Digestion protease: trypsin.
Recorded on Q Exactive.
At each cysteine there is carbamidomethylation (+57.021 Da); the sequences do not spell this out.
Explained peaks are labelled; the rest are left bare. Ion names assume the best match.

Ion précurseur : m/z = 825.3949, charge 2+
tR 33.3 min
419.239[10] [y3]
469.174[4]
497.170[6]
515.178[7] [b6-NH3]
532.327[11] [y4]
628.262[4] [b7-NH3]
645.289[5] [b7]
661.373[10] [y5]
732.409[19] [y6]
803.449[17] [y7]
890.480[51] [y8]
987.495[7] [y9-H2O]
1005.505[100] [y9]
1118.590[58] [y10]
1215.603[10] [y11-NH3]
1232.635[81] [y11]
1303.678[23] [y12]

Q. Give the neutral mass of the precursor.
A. 1648.775 Da, i.e. (m/z − 1.00728) × 2.

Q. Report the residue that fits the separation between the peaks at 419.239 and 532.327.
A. Measured gap 113.088 versus residue mass 113.084: a match to leucine or isoleucine (L/I).

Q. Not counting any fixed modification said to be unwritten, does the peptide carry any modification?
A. The answer is no.

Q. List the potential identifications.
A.
#1 GSDSANLDSAAEIMIR: 0.99

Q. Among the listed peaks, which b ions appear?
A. b7.

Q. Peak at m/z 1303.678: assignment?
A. The ion y12 gives the peak at m/z 1303.678; it corresponds to the last 12 residues (ANLDSAAEIMIR), charge 1+.